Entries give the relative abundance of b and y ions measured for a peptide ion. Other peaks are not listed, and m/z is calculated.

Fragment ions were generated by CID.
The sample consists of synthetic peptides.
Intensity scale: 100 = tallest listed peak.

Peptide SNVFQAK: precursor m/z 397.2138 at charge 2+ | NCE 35
* 147.113: 7 y1
* 202.082: 67 b2
* 218.150: 11 y2
* 247.142: 1 y4^2+
* 296.676: 4 y5^2+
* 301.151: 39 b3
* 346.208: 24 y3
* 353.698: 3 y6^2+
* 448.219: 4 b4
* 493.277: 100 y4
* 576.278: 3 b5
* 592.345: 87 y5
* 647.315: 3 b6
* 706.388: 2 y6

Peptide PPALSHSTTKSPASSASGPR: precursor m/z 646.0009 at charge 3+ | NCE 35
* 195.113: 1 b2
* 208.616: 1 y4^2+
* 244.135: 1 y5^2+
* 266.150: 1 b3
* 272.172: 2 y2
* 302.166: 1 b6^2+
* 329.193: 3 y3
* 331.167: 1 y7^2+
* 345.682: 1 b7^2+
* 379.234: 4 b4
* 396.206: 2 b8^2+
* 415.212: 28 y9^2+
* 416.225: 11 y4
* 446.730: 2 b9^2+
* 458.728: 12 y10^2+
* 466.266: 4 b5
* 487.262: 11 y5
* 510.777: 39 b10^2+
* 554.293: 89 b11^2+
* 573.299: 5 y12^2+
* 574.294: 14 y6
* 602.820: 4 b12^2+
* 603.325: 9 b6
* 623.823: 5 y13^2+
* 638.338: 10 b13^2+
* 661.326: 25 y7
* 667.339: 5 y14^2+
* 681.854: 5 b14^2+
* 690.357: 3 b7
* 725.370: 3 b15^2+
* 732.363: 15 y8
* 735.868: 6 y15^2+
* 760.889: 6 b16^2+
* 779.384: 4 y16^2+
* 791.405: 7 b8
* 804.405: 4 b17^2+
* 829.416: 100 y9
* 832.916: 2 b18^2+
* 835.926: 8 y17^2+
* 881.442: 1 b19^2+
* 892.452: 16 b9
* 916.448: 61 y10
* 919.971: 36 y19^2+
* 1020.547: 16 b10
* 1044.543: 5 y11
* 1107.579: 5 b11
* 1145.591: 1 y12
* 1246.639: 1 y13
* 1333.671: 1 y14

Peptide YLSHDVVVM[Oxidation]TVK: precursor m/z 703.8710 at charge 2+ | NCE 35
* 246.181: 2 y2
* 277.155: 4 b2
* 347.229: 4 y3
* 358.174: 1 b6^2+
* 364.187: 2 b3
* 396.238: 1 y7^2+
* 457.243: 1 b8^2+
* 494.264: 8 y4
* 501.246: 8 b4
* 522.281: 28 y9^2+
* 530.760: 4 b9^2+
* 565.797: 100 y10^2+
* 581.284: 3 b10^2+
* 593.333: 19 y5
* 616.273: 17 b5
* 622.339: 14 y11^2+
* 630.818: 3 b11^2+
* 692.401: 27 y6
* 715.341: 11 b6
* 791.470: 27 y7
* 814.409: 16 b7
* 906.496: 47 y8
* 913.478: 14 b8
* 1043.555: 13 y9
* 1060.513: 7 b9
* 1130.587: 24 y10
* 1161.561: 4 b10
* 1243.672: 2 y11
* 1260.629: 7 b11